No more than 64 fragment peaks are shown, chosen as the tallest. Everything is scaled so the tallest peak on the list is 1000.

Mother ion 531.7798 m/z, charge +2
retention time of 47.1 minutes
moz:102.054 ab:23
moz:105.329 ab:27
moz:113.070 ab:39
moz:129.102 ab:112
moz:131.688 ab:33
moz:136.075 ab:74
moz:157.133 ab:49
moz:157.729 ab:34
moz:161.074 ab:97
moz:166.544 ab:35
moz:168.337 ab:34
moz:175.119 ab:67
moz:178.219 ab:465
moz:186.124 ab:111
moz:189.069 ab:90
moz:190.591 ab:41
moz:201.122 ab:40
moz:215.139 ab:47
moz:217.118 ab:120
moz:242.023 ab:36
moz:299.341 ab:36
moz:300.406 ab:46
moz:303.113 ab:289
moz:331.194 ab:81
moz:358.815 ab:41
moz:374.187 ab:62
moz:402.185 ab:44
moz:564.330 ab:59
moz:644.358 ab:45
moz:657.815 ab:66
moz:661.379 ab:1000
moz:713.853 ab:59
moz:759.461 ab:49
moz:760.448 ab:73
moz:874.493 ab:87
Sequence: GMNVPFK(+114.04)R
Probability correct: 99%
Mods: a diglycine remnant of ubiquitin on K7
Precursor mass error: +1.0 ppm
Explained intensity: 55%
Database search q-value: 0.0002
Source protein: Ragulator complex protein LAMTOR4 (LAMTOR4, Q0VGL1)
Position in protein: 58-65
Peak assignments:
* 161.074 = a2
* 175.119 = y1
* 189.069 = b2
* 303.113 = b3
* 331.194 = y4^2+
* 374.187 = a4
* 402.185 = b4
* 564.330 = y3
* 644.358 = y4-NH3
* 661.379 = y4
* 760.448 = y5
* 874.493 = y6

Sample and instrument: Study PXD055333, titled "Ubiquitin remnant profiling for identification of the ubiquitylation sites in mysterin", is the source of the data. The sample material stems from Homo sapiens. Conditions of this sample: strain: HEK293T; material: cells; genotype: mysterin wild type overexpression; extract: K-ε-GG ubiquitin remnant peptide enrichment. Digested with trypsin. Measured on Orbitrap Fusion Lumos (HCD).